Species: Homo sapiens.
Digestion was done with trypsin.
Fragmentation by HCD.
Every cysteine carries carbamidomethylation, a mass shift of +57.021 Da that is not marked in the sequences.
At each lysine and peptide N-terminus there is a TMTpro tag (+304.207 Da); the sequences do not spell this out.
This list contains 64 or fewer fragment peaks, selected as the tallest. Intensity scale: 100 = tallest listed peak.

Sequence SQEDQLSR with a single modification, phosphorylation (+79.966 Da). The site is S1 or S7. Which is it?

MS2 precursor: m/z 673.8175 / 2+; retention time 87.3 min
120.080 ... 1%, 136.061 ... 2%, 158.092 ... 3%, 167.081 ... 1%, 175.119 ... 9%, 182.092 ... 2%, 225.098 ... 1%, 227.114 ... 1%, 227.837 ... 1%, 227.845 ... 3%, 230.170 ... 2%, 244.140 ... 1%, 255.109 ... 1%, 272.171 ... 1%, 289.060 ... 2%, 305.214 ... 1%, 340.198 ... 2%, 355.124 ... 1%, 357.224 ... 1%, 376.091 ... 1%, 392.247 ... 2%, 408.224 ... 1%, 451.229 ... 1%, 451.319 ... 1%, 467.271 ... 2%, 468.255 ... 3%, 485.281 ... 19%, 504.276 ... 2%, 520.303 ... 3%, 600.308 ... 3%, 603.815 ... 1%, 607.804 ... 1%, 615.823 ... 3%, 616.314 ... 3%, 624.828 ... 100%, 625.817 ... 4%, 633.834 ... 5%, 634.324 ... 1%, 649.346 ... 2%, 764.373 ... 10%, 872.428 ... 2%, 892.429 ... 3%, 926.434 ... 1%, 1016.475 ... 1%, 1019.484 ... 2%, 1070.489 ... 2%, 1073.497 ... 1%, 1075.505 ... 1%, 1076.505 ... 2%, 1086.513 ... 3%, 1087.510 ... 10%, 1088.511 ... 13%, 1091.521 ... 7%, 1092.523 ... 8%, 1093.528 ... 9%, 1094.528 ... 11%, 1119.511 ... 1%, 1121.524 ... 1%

Site = S7; peptide = SQEDQLS(ph)R. b2 at 520.303, b4 at 764.373 and b5 at 892.429 can be explained by S7 but not by S1.

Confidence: near certain, 99%
Peak annotations: y1 at 175.12, b1 at 392.25, b2 at 520.30, b3 at 649.35, b4 at 764.37, b5 at 892.43, y1-NH3 at 158.09, y2-H3PO4 at 244.14, y3-H3PO4 at 357.22, y4-H3PO4 at 485.28, y5-H3PO4 at 600.31, prec-H3PO4^2+ at 624.83, tag ion at 305.21